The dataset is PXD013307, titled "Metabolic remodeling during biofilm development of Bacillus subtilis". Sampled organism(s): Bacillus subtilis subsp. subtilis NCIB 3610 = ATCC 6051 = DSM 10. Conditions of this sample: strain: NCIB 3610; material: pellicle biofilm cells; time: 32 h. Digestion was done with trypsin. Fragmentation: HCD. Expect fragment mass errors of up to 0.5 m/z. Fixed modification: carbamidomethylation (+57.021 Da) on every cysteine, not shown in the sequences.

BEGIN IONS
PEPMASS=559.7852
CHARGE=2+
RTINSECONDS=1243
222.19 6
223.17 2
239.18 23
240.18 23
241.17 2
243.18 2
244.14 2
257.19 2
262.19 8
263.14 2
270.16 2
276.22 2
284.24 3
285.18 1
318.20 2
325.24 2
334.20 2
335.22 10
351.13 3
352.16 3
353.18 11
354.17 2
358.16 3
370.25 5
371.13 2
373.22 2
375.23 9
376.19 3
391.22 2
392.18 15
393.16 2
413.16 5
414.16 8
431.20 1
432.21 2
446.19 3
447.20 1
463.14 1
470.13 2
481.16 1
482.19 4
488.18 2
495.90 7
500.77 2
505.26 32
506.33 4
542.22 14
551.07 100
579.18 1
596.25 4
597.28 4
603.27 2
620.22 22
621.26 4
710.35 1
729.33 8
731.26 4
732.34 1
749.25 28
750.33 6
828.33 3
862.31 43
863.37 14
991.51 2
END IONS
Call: QKLEDLGCR
Reliability: 99%
Modifications: only the fixed ones | Formula: C45H79N15O16S | Precursor mass error: +0.8 ppm | Share of listed intensity explained: 76%
Fragment matches:
ion	m/z
prec-H2O++	551.07
y7+	862.31
y4+	505.26
y6+	749.25
b2-NH3+	240.18
b2-H2O+	239.18
y5+	620.22
y3+	392.18
y7+ isotope	863.37
b3-NH3+	353.18
y2+	335.22
y6++ or y3-NH3+	375.23
y8++	495.90
y6+ isotope	750.33
b3+	370.25
b5-H2O+	596.25
b4-NH3+	482.19
y6-H2O+	731.26
y4+ isotope	506.33
y5+ isotope	621.26
b3-H2O+	352.16
b3-NH3+ isotope	354.17
y3+ isotope	393.16